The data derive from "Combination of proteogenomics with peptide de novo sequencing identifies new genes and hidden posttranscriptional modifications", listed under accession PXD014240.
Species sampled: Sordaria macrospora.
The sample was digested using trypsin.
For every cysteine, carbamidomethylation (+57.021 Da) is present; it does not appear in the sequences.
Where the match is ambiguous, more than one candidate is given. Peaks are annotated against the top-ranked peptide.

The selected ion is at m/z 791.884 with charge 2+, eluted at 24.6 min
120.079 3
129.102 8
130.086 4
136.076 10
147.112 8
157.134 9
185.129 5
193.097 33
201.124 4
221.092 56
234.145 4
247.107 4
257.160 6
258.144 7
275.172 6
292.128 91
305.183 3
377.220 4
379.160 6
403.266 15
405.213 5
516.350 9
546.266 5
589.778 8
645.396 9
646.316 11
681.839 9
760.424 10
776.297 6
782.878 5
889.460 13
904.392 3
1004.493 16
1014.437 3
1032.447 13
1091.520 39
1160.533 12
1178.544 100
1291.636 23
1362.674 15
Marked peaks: 147.112 (y1 +K); 275.172 (y2 +Q); 403.266 (y3 +K); 516.350 (y4 +L); 645.396 (y5 +E); 760.424 (y6 +D); 889.460 (y7 +E); 1004.493 (y8 +D); 1091.520 (y9 +S); 546.266 (y9²⁺); 1178.544 (y10 +S); 589.778 (y10²⁺); 1291.636 (y11 +L); 646.316 (y11²⁺); 1362.674 (y12 +A); 681.839 (y12²⁺); 221.092 (b2 +GY); 292.128 (b3 +A); 405.213 (b4 +L); 129.102 (y1-H2O); 130.086 (y1-NH3); 257.160 (y2-H2O); 258.144 (y2-NH3); 1160.533 (y10-H2O); 193.097 (a2); 377.220 (a4); 782.878 (prec-H2O²⁺); 157.134 (internal AL-CO); 185.129 (internal AL); 201.124 (internal LS); 136.076 (immonium Y)
Proposed peptides:
- GYALSSDEDELKQK - 99%
PTMs: none | Calculated mass: 1581.7522 Da | Cleavages seen: 12 of 13 | Order not fixed by the main ion series: G1-Y2